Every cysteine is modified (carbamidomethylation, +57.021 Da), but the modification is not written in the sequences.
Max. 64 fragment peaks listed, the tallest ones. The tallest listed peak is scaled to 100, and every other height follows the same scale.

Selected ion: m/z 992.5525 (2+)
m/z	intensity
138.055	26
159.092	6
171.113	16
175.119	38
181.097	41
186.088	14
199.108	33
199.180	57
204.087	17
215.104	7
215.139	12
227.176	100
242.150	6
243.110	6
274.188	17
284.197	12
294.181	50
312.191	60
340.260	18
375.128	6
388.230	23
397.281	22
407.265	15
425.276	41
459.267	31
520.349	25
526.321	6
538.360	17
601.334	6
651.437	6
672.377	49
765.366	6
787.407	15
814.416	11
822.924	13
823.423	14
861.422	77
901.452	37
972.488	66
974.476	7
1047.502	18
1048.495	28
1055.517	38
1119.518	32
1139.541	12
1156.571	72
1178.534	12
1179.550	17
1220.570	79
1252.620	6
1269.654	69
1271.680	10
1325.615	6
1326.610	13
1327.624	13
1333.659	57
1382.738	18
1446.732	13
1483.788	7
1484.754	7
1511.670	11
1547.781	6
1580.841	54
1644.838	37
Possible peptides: {"LLLPTILTM(ox)ANDNVANVR": "99%"}
Mods: oxidation on M9
Chemical formula: C86H150N24O27S
Mass error: +4.1 ppm
Matched intensity: 77%
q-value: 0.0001
From protein: Phosphatase PP2A regulatory subunit A/Splicing factor 3B subunit 1-like HEAT repeat domain-containing protein (DPMN_058194, A0A9D4C1Q3)
Location: 562-579
Species: Dreissena polymorpha
Neutral mass: 1983.090 Da
Order taken from the database: N13-V14
Annotated peaks: int(VA) (171.113), y1 (175.119), int(PT-H2O) (181.097), int(AN) (186.088), int(PT) (199.108), a2 (199.180), int(TI) (215.139), b2 (227.176), y2 (274.188), int(LPT-H2O) (294.181), int(LPT) (312.191), b3 (340.260), y3 (388.230), int(LLPT) (425.276), y4 (459.267), b5-H2O (520.349), int(PTILT) (526.321), b5 (538.360), y6 (672.377), y7 (787.407), y15-NH3²⁺ (814.416), y15²⁺ (822.924), y15²⁺ isotope (823.423), y8 (901.452), y9 (972.488), y10-CH4SO (1055.517), y10 (1119.518), y11-CH4SO (1156.571), y11 (1220.570), y12-CH4SO (1269.654), y12 (1333.659), y13-CH4SO (1382.738), y13 (1446.732), y14-CH4SO (1483.788), y14 (1547.781), y15-CH4SO (1580.841), y15 (1644.838)

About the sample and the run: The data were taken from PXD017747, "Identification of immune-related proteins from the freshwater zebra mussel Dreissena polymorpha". Origin (species): Dreissena polymorpha. Proteins were digested with trypsin. Spectra were acquired on Q Exactive HF.